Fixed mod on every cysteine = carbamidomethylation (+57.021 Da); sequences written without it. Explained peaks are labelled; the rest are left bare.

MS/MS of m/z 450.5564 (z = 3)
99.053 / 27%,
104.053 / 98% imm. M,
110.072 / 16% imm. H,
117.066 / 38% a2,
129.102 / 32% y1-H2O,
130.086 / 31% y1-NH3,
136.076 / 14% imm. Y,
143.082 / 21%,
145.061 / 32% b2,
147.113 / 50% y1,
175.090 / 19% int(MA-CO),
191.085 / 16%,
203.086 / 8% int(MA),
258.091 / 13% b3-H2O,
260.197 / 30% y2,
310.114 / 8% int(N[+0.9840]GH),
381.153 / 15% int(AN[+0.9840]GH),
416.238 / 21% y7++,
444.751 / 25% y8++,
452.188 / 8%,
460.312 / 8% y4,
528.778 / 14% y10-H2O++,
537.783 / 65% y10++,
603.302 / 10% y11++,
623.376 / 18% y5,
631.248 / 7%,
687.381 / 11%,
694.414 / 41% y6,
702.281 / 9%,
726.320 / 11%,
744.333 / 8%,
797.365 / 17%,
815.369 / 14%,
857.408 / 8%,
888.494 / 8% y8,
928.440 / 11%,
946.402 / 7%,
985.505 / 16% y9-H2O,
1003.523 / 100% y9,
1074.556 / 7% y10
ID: GSMAN[+0.9840]GHAYSILK
Reliability: very strong
Competing matches: none
Modifications: deamidation on N5
Molecular formula: C58H92N16O19S
Mass error: +2.1 ppm
Intensity explained: 81%
Protein: Calpain catalytic domain-containing protein (SMACR_04079, A0A8S8ZMG9)
Species: Sordaria macrospora
Precursor neutral mass: 1348.647 Da
Stretches of unproven order: G1-S2, S10-I11

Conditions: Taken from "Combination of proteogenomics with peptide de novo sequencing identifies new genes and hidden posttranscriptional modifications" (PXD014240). Sample source (organism): Sordaria macrospora. The sample: strain: R19027 (wild type); genotype: wild type; genome: PRJNA391581; material: mycelium; time: 7 days; medium: BMM liquid medium; method: trypsin digestion, pH 8. Protein digestion was performed with trypsin.